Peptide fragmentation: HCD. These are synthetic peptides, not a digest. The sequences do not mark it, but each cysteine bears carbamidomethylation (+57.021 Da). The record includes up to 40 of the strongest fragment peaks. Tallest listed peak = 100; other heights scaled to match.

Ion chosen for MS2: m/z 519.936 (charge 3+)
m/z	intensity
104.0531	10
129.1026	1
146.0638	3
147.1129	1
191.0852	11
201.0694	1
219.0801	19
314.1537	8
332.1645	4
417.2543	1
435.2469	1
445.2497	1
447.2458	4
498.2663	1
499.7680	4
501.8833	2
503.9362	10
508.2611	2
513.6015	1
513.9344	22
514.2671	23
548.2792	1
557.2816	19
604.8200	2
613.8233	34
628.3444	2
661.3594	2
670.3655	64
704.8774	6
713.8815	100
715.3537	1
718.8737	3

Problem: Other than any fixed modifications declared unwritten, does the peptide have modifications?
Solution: Modifications to report: none.

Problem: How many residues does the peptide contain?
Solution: Residue count: 13.

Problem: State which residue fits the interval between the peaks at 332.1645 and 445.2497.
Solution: The residue mass of leucine or isoleucine (L/I) is 113.0841, which matches the gap of 113.0852.

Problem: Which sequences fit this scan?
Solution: MSLIDEQLSHKEK - 99%

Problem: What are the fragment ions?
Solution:
| m/z | ion |
|---|---|
| 104.05 | M immonium |
| 129.10 | y1-H2O |
| 147.11 | y1 |
| 191.09 | a2 |
| 201.07 | b2-H2O |
| 219.08 | b2 |
| 314.15 | b3-H2O |
| 332.16 | b3 |
| 417.25 | a4 |
| 435.25 | y7^2 |
| 445.25 | b4 |
| 447.25 | y11^3 |
| 499.77 | y8^2 |
| 513.93 | parent-H2O^3 |
| 514.27 | parent-NH3^3 |
| 548.28 | y9-H2O^2 |
| 557.28 | y9^2 |
| 604.82 | y10-H2O^2 |
| 613.82 | y10^2 |
| 628.34 | y5 |
| 661.36 | y11-H2O^2 |
| 670.37 | y11^2 |
| 704.88 | y12-H2O^2 |
| 713.88 | y12^2 |